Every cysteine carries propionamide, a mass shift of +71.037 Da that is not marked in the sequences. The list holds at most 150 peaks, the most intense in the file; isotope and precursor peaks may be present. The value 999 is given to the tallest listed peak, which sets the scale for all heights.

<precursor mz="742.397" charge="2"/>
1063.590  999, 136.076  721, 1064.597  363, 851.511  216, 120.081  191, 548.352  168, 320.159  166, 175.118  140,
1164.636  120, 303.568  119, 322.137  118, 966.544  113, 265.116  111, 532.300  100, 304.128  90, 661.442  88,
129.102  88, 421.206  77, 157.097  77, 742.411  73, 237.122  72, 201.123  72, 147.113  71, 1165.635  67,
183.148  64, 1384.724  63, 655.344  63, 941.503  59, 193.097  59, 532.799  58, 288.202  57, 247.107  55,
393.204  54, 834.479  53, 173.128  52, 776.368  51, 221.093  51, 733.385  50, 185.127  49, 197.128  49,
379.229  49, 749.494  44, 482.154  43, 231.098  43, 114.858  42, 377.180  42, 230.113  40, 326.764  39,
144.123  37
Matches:
- VGYTPDW[Trp->Kynurenin]IFLLR (prob. 0.90)
Formula: C72H106N16O18
Bonds covered: 10 of 11
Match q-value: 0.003
Organism: Bos taurus
Residues whose order the peaks leave open: F9-L10
Matched peaks: 120.081 immonium F; 129.102 a2; 136.076 immonium Y; 157.097 b2; 175.118 y1; 193.097 internal GY-28; 221.093 internal GY; 237.122 internal YT-28; 247.107 internal YT-18; 265.116 internal YT; 288.202 y2; 304.128 internal GYT-18; 320.159 b3; 322.137 internal GYT; 421.206 b4; 532.300 y8(2+); 532.799 y8(2+) isotope; 548.352 y4; 655.344 y10-18(2+); 661.442 y5; 733.385 parent-18(2+); 834.479 y6-17; 851.511 y6; 966.544 y7; 1063.590 y8; 1064.597 y8 isotope; 1164.636 y9; 1165.635 y9 isotope; 1384.724 y11

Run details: Organism: Bos taurus. Conditions of this sample: strain: German Holstein; material: kidney cortex and medulla; medium: total mixed ration, 15% crude protein. The protease here was trypsin. The instrument used was Q Exactive HF.